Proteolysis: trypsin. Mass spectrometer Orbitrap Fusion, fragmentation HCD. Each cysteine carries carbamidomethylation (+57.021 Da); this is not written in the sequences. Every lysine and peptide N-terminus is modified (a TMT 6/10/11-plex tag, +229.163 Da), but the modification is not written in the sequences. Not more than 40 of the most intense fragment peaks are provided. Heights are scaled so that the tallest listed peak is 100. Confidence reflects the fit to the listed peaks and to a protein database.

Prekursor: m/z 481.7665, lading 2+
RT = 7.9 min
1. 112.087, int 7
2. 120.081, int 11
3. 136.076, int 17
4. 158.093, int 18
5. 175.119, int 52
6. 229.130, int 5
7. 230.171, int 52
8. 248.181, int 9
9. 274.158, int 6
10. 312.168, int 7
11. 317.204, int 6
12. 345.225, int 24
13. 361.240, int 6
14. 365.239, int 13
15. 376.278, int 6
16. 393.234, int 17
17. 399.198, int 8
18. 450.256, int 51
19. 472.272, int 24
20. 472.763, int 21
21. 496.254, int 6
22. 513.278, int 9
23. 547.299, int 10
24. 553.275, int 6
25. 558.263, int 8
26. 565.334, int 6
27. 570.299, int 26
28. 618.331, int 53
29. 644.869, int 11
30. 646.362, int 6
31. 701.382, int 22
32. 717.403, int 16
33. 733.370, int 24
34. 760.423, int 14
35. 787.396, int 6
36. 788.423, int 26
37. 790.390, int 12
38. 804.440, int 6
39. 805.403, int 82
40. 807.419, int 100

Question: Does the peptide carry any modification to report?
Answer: No reportable modification.

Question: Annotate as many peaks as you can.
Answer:
* 175.119 = y1
* 513.278 = y5
* 570.299 = y6
* 393.234 = b1
* 450.256 = b2
* 701.382 = b5
* 158.093 = y1-17
* 399.198 = y4-17
* 496.254 = y5-17
* 553.275 = y6-17
* 365.239 = a1
* 472.763 = precursor-18^2
* 112.087 = R-17 immonium
* 136.076 = Y immonium
* 230.171 = intact tag

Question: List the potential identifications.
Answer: YGPPGSR (prob. 98%)

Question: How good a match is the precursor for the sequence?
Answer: Theory gives m/z 481.7665; the error is then 0.0 ppm.

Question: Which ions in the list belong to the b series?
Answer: b1, b2 and b5.